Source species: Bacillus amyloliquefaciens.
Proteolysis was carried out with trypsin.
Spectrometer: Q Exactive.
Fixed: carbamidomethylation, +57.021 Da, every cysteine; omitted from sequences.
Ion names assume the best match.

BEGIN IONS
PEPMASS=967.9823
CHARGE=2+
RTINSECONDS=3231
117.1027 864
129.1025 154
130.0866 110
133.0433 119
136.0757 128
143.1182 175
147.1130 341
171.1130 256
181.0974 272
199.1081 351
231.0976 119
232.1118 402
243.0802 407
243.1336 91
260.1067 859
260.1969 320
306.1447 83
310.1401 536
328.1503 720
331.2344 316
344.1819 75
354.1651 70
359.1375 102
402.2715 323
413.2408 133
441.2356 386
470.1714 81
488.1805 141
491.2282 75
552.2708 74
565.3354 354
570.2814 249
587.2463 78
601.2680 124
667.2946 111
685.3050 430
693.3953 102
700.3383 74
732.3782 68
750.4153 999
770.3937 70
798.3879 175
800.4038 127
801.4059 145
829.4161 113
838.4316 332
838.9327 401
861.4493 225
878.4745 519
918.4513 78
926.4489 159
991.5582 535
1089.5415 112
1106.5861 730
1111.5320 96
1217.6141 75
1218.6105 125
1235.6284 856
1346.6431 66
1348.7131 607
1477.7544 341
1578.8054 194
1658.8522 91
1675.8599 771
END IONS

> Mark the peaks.
m/z 750.4153: y7+
m/z 260.1067: b2+
m/z 1235.6284: y11+
m/z 1675.8599: y15+
m/z 1106.5861: y10+
m/z 328.1503: PTE internal
m/z 1348.7131: y12+
m/z 310.1401: PTE-H2O internal
m/z 991.5582: y9+
m/z 878.4745: y8+
m/z 685.3050: PTELED internal
m/z 232.1118: a2+
m/z 838.9327: y15++ iso1
m/z 441.2356: PTEL internal
m/z 565.3354: y5+
m/z 199.1081: PT internal
m/z 1477.7544: y13+
m/z 147.1130: y1+
m/z 838.4316: y15++
m/z 402.2715: y4+
m/z 260.1969: y2+
m/z 331.2344: y3+
m/z 181.0974: PT-H2O internal
m/z 171.1130: PT-CO internal
m/z 570.2814: PTELE internal
m/z 861.4493: y8-NH3+
m/z 1578.8054: y14+
m/z 129.1025: y1-H2O+
m/z 488.1805: CPTE internal
m/z 136.0757: immonium Y
m/z 1218.6105: y11-NH3+
m/z 231.0976: TE internal
m/z 133.0433: immonium C(cam)
m/z 130.0866: y1-NH3+
m/z 359.1375: CPT internal
m/z 693.3953: y6+
m/z 243.1336: EL internal
m/z 306.1447: YAA internal
m/z 587.2463: b5+
m/z 918.4513: y16++
m/z 344.1819: TEL internal
m/z 1217.6141: y11-H2O+
m/z 700.3383: b6+

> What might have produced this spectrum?
VCPTELEDLQGQYAALK
Confidence: 0.99
Could also be: nothing close

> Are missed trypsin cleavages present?
No site was missed.